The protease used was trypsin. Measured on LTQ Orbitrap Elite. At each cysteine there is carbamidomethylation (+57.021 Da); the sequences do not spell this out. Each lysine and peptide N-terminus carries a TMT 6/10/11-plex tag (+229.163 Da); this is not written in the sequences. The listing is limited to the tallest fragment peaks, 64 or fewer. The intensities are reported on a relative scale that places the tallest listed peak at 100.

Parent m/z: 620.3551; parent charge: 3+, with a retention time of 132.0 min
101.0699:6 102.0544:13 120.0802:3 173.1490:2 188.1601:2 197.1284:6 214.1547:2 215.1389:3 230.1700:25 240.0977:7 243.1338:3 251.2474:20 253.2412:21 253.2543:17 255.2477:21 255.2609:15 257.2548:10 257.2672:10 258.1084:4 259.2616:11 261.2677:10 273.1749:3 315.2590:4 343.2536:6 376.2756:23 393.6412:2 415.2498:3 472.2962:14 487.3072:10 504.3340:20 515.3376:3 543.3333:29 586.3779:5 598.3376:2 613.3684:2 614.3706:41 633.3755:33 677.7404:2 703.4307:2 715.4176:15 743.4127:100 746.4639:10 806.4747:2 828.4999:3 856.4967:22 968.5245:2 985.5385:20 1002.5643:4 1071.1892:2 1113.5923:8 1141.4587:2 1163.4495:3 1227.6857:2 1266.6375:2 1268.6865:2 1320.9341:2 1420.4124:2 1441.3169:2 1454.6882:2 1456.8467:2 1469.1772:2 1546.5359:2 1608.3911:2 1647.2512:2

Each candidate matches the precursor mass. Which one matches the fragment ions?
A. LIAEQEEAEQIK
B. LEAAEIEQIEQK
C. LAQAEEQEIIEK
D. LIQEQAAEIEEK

LEAAEIEQIEQK, candidate B. The number of matched b and y ions is 4 for A, 12 for B, 2 for C and 2 for D.

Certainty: confident
What each peak is:
101.0699  imm(Q)
102.0544  imm(E)
215.1389  internal EI-CO
230.1700  tag ion
240.0977  internal EQ-H2O
243.1338  internal EI
258.1084  internal EQ
315.2590  a1
343.2536  b1
376.2756  y1
472.2962  b2
487.3072  y2-NH3
504.3340  y2
515.3376  a3
543.3333  b3
586.3779  a4
614.3706  b4
633.3755  y3
715.4176  a5
743.4127  b5
746.4639  y4
828.4999  a6
856.4967  b6
985.5385  b7
1113.5923  b8
1227.6857  y8-H2O